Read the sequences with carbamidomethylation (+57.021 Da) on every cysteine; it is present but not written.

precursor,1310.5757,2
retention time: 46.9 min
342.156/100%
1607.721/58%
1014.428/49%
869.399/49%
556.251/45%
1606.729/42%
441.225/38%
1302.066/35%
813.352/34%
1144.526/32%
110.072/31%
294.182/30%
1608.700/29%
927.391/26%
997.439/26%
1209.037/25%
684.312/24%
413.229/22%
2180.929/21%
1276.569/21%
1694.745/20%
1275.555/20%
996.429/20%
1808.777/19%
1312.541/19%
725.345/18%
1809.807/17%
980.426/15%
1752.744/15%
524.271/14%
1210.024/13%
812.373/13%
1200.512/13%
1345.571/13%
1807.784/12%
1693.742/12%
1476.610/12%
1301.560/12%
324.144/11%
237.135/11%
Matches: {"FGHVDQENSPSFMFQGSSNTEFK": "99%"}
Modifications: none | Formula: C115H162N30O39S | Calculated monoisotopic mass: 2619.1336 Da | Explained intensity: 87% | Order taken from the database: F1-H3, P10-F12, S18-N19, T20-E21, F22-K23
Fragment annotation:
110.072  imm. H
237.135  internal HV
294.182  y2+
324.144  b3-H2O+
342.156  b3+
413.229  a4+
441.225  b4+
524.271  y4+
556.251  b5+
684.312  b6+
725.345  y6+
812.373  y7+
813.352  b7+
869.399  y8+
927.391  b8+
980.426  y9-NH3+
996.429  b9-H2O+
997.439  y9+
1014.428  b9+
1144.526  y10+
1275.555  y11+
1276.569  y11+ iso1
1301.560  parent-H2O++
1302.066  parent-NH3++
1345.571  b12+
1476.610  b13+
1606.729  y14+
1607.721  y14+ iso1
1693.742  y15+
1694.745  y15+ iso1
1807.784  y16+
1808.777  b16+
2180.929  b20-NH3+

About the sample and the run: Species sampled: Homo sapiens. For digestion, trypsin was used. These are HCD spectra.